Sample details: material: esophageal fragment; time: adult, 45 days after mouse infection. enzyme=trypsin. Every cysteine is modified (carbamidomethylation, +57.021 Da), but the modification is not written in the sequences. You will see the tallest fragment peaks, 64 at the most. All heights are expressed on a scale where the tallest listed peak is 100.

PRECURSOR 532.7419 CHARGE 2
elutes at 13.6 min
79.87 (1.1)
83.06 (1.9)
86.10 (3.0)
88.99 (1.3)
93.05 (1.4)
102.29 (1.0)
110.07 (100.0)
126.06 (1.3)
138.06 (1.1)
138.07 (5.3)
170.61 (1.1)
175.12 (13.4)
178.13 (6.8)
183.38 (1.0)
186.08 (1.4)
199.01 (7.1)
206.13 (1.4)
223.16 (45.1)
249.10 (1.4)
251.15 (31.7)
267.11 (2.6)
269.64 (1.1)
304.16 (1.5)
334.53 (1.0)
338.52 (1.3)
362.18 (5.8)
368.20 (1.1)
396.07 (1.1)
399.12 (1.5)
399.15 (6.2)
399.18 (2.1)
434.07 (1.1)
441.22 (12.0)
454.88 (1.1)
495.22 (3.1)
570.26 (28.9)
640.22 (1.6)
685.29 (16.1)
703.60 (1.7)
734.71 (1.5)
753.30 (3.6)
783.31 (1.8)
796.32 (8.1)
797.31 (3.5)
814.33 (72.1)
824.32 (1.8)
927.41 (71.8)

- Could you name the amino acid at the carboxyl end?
  The residue is arginine (R).

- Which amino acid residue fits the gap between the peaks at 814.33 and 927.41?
  A difference of 113.08 is observed; it matches leucine or isoleucine (L/I), residue mass 113.08.

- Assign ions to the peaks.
  - 175.12: y1
- 304.16: y2
- 441.22: y3
- 570.26: y4
- 685.29: y5
- 814.33: y6
- 927.41: y7
- 251.15: b2
- 495.22: b4
- 796.32: y6-H2O
- 797.31: y6-NH3
- 362.18: b3-H2O
- 223.16: a2
- 249.10: int(EH-H2O)
- 267.11: int(EH)
- 86.10: immonium L/I
- 110.07: immonium H

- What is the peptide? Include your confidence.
  HLEDEHER - 99%

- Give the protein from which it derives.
  ATP synthase F1 subunit epsilon (G4VN13), residues 86 to 93.